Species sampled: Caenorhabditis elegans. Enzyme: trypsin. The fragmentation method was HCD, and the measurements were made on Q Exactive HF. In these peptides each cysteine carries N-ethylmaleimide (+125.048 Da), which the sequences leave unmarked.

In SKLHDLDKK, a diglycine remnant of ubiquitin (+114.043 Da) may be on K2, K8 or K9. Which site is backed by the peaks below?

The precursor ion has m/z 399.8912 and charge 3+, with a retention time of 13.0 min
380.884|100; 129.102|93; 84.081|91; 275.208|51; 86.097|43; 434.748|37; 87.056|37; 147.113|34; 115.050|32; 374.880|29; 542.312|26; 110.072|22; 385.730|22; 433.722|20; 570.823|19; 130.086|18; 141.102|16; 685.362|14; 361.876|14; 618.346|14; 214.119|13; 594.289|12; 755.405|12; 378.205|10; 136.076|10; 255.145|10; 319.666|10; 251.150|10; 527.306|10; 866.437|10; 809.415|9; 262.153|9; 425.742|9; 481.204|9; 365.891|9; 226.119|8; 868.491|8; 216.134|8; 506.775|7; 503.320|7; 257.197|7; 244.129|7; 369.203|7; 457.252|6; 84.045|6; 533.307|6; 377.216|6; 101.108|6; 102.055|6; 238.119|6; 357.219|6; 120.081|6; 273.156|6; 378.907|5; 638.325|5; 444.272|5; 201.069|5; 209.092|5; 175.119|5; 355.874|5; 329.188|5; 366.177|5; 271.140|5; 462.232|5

The site is K2: SK(gg)LHDLDKK. Compatible with y2 at 275.208, y7(2+) at 434.748 and y5 at 618.346: K2. Not compatible: K8. Putting the modification on K2 matches y1 at 147.113, y2 at 275.208 and y7(2+) at 434.748; putting it on K9 does not.

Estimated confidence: very high
Peak assignments:
147.113,y1
275.208,y2
503.320,y4
618.346,y5
755.405,y6
378.205,y6(2+)
868.491,y7
434.748,y7(2+)
462.232,b7(2+)
129.102,y1-H2O
130.086,y1-NH3
257.197,y2-H2O
369.203,y6-H2O(2+)
425.742,y7-H2O(2+)
366.177,int LHD
481.204,int HDLD
84.081,immonium K-NH3
86.097,immonium L/I
101.108,immonium K
110.072,immonium H